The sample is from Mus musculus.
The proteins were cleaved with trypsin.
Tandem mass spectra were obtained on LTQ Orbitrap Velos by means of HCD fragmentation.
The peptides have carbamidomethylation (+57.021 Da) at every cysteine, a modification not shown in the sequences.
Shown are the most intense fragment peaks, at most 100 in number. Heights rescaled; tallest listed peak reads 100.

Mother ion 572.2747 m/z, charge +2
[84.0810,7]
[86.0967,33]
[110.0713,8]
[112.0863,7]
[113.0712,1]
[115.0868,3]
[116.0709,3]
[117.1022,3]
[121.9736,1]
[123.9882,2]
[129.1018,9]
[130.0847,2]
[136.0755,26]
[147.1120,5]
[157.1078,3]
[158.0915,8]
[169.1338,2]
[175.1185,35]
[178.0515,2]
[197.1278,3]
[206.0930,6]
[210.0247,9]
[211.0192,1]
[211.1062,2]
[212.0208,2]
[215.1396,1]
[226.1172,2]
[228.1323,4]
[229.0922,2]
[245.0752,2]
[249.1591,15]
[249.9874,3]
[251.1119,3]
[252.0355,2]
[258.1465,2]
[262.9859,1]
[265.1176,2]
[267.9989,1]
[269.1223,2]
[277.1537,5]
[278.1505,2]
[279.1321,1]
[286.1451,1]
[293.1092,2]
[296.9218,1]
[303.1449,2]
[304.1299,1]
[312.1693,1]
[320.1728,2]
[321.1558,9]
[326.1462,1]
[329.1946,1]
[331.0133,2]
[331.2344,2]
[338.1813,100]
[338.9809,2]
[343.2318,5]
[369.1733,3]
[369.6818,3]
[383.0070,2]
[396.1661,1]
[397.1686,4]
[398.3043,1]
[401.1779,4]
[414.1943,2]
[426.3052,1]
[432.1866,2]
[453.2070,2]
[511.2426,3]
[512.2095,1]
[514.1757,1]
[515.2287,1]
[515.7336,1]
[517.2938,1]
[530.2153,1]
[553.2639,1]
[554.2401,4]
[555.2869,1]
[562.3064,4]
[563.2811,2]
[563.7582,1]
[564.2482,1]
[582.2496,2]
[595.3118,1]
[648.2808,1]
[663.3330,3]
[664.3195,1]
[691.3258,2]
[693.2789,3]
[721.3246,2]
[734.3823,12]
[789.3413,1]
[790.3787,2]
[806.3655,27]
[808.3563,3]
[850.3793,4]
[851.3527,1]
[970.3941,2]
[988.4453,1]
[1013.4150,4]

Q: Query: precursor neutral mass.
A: (m/z − 1.00728) × 2 = 1142.535 Da.

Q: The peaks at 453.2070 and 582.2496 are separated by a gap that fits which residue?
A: A gap of 129.0426 fits glutamate (E), residue mass 129.0426.

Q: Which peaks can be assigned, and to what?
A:
ion	m/z
y1+ +R	175.1185
y2+ +Y	338.1813
y3+ +D	453.2070
y4+ +E	582.2496
y5++ +R	369.6818
y7++ +YE	515.7336
b2+ +IY	277.1537
b6+	806.3655
y1-H2O+	157.1078
y1-NH3+	158.0915
y2-H2O+	320.1728
y2-NH3+	321.1558
y5-NH3+	721.3246
b6-NH3+	789.3413
a2+	249.1591
precursor-NH3++	563.7582
int. ED	245.0752
int. RED	401.1779
int. ERED	530.2153
immonium L/I	86.0967
immonium R-NH3	112.0863
immonium Y	136.0755

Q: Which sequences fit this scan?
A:
* IYEREDYR, 99%

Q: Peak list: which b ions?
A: b2 and b6.

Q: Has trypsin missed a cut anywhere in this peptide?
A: Yes; the enzyme missed 1, after R4.

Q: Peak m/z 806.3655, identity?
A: The m/z 806.3655 peak is b6+, meaning the first 6 residues (IYERED), charge 1+.

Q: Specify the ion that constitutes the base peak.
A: That peak, m/z 338.1813, is y2+: the last 2 residues (YR), charge 1+.